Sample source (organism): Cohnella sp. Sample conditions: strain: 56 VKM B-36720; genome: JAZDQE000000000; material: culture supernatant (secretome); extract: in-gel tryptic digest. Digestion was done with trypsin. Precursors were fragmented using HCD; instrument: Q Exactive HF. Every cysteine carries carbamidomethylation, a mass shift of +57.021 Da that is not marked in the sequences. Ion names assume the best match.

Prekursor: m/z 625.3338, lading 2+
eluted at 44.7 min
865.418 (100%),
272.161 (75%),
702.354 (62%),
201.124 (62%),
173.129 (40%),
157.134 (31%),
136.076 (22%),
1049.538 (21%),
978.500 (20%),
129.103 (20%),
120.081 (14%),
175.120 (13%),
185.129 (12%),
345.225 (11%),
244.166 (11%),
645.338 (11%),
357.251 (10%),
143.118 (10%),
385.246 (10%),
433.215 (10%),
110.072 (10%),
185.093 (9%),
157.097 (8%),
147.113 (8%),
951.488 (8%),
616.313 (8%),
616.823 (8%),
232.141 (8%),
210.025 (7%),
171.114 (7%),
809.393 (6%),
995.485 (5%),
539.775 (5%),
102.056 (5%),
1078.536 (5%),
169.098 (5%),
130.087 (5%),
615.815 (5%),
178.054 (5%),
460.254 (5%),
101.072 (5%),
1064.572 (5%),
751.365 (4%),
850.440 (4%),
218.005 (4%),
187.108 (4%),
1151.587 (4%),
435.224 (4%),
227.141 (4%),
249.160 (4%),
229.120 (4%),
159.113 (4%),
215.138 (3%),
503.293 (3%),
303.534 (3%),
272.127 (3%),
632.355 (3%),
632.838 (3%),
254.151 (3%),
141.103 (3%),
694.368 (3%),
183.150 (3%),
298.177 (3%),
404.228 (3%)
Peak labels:
101.072 imm. Q
136.076 imm. Y
143.118 internal IG-28
157.134 internal LA-28
171.114 internal IG
173.129 a2
175.120 y1
185.129 internal LA
201.124 b2
229.120 internal DI
232.141 y2
244.166 a3
254.151 b3-18
272.161 b3
345.225 y3
357.251 a4
385.246 b4
433.215 y8^2
460.254 y4
616.823 p-17^2
645.338 y6
702.354 y7
865.418 y8
978.500 y9
1049.538 y10
Hits:
  SLAIYGGQDIGR [0.99]
Mods: none; Mass error: +5.4 ppm; Backbone bonds with an ion: 9 of 11; Source protein: DEAD/DEAH box helicase (KB449_08100, A0ABT6TF54); Residues: 101-112; Measured neutral mass: 1248.653 Da